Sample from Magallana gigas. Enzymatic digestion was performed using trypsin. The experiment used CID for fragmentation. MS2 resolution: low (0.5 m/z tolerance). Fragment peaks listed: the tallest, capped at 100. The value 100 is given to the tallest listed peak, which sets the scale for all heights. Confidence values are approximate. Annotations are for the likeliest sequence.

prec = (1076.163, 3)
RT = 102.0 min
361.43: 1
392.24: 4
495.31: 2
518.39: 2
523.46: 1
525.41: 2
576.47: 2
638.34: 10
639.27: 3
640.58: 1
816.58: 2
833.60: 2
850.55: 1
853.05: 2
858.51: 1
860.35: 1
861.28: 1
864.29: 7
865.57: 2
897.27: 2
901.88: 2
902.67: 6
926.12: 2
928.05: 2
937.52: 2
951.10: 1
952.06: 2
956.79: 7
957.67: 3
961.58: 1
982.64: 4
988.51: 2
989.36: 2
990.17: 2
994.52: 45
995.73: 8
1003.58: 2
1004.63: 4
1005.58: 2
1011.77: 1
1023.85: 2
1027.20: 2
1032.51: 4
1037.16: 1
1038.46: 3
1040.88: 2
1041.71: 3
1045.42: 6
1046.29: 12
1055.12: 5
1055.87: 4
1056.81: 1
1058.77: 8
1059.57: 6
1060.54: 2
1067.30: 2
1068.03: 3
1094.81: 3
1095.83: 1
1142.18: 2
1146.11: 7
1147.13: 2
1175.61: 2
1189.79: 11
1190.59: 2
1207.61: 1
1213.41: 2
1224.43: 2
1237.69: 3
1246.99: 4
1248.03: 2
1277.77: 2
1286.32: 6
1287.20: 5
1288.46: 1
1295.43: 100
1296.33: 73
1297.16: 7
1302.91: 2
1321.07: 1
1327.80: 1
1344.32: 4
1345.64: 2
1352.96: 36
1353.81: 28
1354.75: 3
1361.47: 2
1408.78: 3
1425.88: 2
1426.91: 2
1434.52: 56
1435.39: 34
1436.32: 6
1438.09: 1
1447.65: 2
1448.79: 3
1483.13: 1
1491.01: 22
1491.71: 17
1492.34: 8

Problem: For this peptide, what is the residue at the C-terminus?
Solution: Lysine, written K.

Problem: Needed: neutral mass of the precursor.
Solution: 3225.467 Da, found by subtracting 1.00728 from the m/z and multiplying the difference by 3.

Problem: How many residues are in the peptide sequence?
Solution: Number of residues: 30.

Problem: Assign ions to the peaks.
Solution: 1003.58 = y10, 1447.65 = y14, 1045.42 = y20²⁺, 1295.43 = y25²⁺, 1352.96 = y26²⁺, 1434.52 = y27²⁺, 1491.01 = y28²⁺, 638.34 = b5, 937.52 = b8, 1038.46 = b9, 994.52 = y28³⁺ or y19²⁺, 639.27 = b5 13C

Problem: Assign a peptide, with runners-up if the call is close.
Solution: FVIYDPDSTVTSDDSHPLYATSGNPTANNK [0.99]

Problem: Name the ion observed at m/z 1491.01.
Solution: You are looking at y28²⁺ at m/z 1491.01, which corresponds to the last 28 residues (IYDPDSTVTSDDSHPLYATSGNPTANNK), charge 2+.

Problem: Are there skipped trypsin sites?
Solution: None were missed.